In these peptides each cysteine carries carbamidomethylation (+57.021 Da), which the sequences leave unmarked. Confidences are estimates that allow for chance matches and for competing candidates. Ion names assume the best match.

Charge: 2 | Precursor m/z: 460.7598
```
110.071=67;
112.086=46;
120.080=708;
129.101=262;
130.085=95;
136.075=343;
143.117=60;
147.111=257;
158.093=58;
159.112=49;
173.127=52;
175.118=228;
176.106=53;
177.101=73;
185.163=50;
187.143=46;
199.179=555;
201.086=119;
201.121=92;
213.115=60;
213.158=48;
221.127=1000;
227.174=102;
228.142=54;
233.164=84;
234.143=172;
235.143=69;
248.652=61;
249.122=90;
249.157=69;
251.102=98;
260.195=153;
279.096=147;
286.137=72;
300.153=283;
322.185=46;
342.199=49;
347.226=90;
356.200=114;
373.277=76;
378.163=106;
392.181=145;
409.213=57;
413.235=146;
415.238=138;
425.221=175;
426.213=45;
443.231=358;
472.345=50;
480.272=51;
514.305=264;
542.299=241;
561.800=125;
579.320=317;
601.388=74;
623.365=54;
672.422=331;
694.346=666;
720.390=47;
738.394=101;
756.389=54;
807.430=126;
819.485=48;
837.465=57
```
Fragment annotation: 112.086 imm R-NH3, 120.080 imm F, 158.093 y1-NH3, 175.118 y1, 199.179 a2, 227.174 b2, 286.137 int. IDG, 342.199 b3, 409.213 y3, 579.320 y5, 694.346 y6, 807.430 y7
Interpretation: LIDGLFSR (confidence 80%) / LLDIQYR (confidence 5%)
Measured neutral mass: 919.505 Da
Probably mixed in: RAQSVVDYLISK, charge 3, m/z 460.26; its peaks: 147.111 y1, 228.142 b2, 234.143 y2, 347.226 y3, 356.200 b3, 443.231 b4, 542.299 b5, 738.394 y6, 756.389 b7, 837.465 y7

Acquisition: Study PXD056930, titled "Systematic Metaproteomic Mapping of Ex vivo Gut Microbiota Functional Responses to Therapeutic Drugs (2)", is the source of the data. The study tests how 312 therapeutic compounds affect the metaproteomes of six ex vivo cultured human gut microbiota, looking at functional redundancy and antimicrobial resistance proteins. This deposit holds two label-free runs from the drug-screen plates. Recorded for this sample: organism: human gut metagenome; material: feces (ex vivo cultured gut microbiota). The digesting enzyme was trypsin. The instrument was Orbitrap Exploris 480, and the fragmentation method was HCD.